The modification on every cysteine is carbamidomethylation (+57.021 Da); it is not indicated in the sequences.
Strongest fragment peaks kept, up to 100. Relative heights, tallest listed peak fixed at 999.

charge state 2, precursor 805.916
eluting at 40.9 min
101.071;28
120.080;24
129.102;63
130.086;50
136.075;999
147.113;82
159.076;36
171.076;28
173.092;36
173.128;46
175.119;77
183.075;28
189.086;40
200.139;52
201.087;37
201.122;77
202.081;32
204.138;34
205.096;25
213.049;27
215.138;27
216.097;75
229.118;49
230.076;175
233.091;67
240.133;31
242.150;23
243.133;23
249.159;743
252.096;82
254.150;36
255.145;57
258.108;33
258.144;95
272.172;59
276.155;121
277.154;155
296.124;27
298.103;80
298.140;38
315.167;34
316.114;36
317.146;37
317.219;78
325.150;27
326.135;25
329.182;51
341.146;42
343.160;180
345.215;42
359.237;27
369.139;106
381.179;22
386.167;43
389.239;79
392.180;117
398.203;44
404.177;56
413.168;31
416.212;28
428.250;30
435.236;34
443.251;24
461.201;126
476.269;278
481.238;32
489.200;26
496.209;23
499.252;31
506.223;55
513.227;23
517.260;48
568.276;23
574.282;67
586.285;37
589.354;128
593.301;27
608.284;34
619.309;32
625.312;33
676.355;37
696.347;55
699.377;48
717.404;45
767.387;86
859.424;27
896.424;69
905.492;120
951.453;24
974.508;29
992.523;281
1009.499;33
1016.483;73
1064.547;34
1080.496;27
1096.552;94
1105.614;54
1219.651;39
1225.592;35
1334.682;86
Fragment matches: 101.071 is immonium Q | 129.102 is y1-H2O | 130.086 is y1-NH3 | 136.075 is immonium Y | 147.113 is y1 | 171.076 is internal ST-H2O | 173.128 is internal LS-CO | 189.086 is internal ST | 201.122 is internal LS | 202.081 is internal DN-CO | 215.138 is internal LE-CO | 216.097 is internal SQ | 229.118 is internal LD | 230.076 is internal DN | 242.150 is internal QL | 243.133 is internal LE | 249.159 is a2 | 258.144 is y2-H2O | 276.155 is y2 | 277.154 is b2 | 315.167 is internal NLS | 317.146 is internal TSQ | 329.182 is internal SQL | 343.160 is internal LDN | 389.239 is y3 | 392.180 is b3 | 404.177 is internal STSQ | 416.212 is internal NLST | 443.251 is internal LSLE | 476.269 is y4 | 489.200 is b4-NH3 | 506.223 is b4 | 589.354 is y5 | 619.309 is b5 | 905.492 is y8 | 974.508 is y9-H2O | 992.523 is y9 | 1105.614 is y10 | 1219.651 is y11 | 1334.682 is y12
Top hit: YLDNLSTSQLSLEK
Match probability: 99%
Modified residues: none | Formula: C70H115N17O26 | Calculated monoisotopic mass: 1609.8199 Da | Stretches of unproven order: Y1-L2, T7-Q9

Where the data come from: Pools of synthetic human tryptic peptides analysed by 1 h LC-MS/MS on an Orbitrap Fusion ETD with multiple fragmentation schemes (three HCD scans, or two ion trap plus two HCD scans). Sample details: run type: standard. How were the ions fragmented? By HCD. Material: synthetic peptides.